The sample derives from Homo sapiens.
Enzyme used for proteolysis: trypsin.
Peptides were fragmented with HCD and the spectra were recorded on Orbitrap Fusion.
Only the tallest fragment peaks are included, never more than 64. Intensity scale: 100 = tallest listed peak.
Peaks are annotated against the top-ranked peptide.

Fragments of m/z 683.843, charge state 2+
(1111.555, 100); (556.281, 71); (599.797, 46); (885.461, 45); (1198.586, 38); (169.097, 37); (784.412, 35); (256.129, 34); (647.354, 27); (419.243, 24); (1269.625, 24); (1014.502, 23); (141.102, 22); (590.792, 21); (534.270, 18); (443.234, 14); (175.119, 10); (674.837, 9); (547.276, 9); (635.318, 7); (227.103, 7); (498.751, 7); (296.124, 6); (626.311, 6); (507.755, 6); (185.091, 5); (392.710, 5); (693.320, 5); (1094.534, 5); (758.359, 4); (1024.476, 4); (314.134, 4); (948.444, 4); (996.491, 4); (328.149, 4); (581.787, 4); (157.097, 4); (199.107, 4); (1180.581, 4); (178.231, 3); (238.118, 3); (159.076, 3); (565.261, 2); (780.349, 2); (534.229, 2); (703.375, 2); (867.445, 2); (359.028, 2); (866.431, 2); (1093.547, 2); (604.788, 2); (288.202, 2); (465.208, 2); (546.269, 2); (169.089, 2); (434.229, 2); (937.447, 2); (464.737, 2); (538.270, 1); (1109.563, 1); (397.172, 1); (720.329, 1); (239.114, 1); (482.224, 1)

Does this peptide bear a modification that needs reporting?
No, none.

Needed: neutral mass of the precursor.
Neutral mass: 1365.671 Da; formula: (m/z − 1.00728) × 2.

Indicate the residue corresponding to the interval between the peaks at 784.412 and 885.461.
A residue mass of 101.048, that of threonine (T), matches the observed gap of 101.049.

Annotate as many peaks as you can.
- a2, 141.102
- int SP-CO, 157.097
- int AS, 159.076
- b2, 169.097
- y1, 175.119
- int SP, 185.091
- int PE-CO, 199.107
- int PE, 227.103
- b3-H2O, 238.118
- int TH, 239.114
- b3, 256.129
- y2, 288.202
- int SPE-H2O, 296.124
- int SPE, 314.134
- int PET, 328.149
- y6²⁺, 392.710
- y3, 419.243
- y7-H2O²⁺, 434.229
- y7²⁺, 443.234
- int PETH, 465.208
- b5, 482.224
- y8-H2O²⁺, 498.751
- y8²⁺, 507.755
- y4, 534.270
- y9-H2O²⁺, 547.276
- y9²⁺, 556.281
- b6-H2O, 565.261
- y10-H2O²⁺, 590.792
- y10²⁺, 599.797
- y11-H2O²⁺, 626.311
- y11²⁺, 635.318
- y5, 647.354
- precursor-H2O²⁺, 674.837
- int PETHLD, 693.320
- b7, 720.329
- y6, 784.412
- y7-H2O, 867.445
- y7, 885.461
- b9, 948.444
- y8-H2O, 996.491
- y8, 1014.502
- y9-H2O, 1093.547
- y9-NH3, 1094.534
- y9, 1111.555
- y10-H2O, 1180.581
- y10, 1198.586
- y11, 1269.625

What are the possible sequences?
PASPETHLDMLR
Certainty: 99%

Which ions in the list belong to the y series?
y1, y2, y3, y4, y5, y6, y7, y8, y9, y10 and y11.